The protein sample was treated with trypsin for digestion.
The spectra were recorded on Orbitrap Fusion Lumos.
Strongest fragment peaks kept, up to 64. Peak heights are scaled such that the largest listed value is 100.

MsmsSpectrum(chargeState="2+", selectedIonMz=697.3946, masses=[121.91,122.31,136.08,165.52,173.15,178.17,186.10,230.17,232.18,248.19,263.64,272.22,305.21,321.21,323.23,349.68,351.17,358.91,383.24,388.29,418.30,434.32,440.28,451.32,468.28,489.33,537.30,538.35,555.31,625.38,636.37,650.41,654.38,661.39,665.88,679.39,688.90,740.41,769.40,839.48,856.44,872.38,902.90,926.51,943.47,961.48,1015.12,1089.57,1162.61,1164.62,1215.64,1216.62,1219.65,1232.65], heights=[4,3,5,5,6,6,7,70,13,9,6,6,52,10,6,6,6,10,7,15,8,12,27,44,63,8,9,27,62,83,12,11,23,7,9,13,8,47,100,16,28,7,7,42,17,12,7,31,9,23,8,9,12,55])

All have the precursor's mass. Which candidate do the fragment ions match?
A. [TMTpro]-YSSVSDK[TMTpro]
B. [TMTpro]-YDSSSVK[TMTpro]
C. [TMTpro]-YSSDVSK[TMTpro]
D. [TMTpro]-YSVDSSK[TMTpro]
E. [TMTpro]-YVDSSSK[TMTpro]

Answer D: [TMTpro]-YSVDSSK[TMTpro]. How many b and y ions match? 6 for A, 4 for B, 8 for C, 12 for D and 8 for E.

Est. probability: 99%
What each peak is:
451.32	y1
538.35	y2
625.38	y3
740.41	y4
839.48	y5
926.51	y6
468.28	b1
555.31	b2
654.38	b3
769.40	b4
856.44	b5
943.47	b6
537.30	b2-H2O
636.37	b3-H2O
440.28	a1
136.08	immonium Y
305.21	intact tag